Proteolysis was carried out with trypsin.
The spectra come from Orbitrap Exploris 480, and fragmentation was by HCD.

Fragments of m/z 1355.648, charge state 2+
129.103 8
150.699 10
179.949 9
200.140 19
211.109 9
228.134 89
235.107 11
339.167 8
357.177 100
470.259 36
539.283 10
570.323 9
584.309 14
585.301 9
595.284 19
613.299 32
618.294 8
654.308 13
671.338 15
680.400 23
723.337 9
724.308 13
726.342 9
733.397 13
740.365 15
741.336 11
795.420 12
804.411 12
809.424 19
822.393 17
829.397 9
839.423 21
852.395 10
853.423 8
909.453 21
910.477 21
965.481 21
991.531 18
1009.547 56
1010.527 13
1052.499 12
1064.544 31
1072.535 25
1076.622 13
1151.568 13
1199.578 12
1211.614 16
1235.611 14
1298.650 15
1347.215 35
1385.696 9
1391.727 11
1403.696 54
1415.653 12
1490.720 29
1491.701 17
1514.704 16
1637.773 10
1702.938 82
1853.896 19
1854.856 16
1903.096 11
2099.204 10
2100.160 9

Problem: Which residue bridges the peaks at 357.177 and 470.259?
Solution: With a residue mass of 113.084, leucine or isoleucine (L/I) matches the gap of 113.082.

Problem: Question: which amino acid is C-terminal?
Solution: Serine, i.e. S.

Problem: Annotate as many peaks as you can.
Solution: 680.400 [y6], 795.420 [y7], 909.453 [y8], 1072.535 [y9], 1235.611 [y10], 1403.696 [y12], 1490.720 [y13], 1637.773 [y14], 1853.896 [y16], 1298.650 [y23++], 228.134 [b2], 357.177 [b3], 470.259 [b4], 584.309 [b5], 671.338 [b6], 1385.696 [y12-H2O], 211.109 [b2-NH3], 339.167 [b3-H2O], 654.308 [b6-NH3], 740.365 [b7-H2O], 741.336 [b7-NH3], 839.423 [b8-H2O], 200.140 [a2], 235.107 [int(FS)]

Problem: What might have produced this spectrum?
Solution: NLEINSSVSEFSPAYYNDKLVFSS
Certainty: 98%

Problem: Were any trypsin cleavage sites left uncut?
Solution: The chain stayed uncut after K19, which makes 1.

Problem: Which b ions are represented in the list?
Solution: b2, b3, b4, b5 and b6.

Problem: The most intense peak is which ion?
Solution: m/z 357.177, ion b3, the first 3 residues (NLE), charge 1+.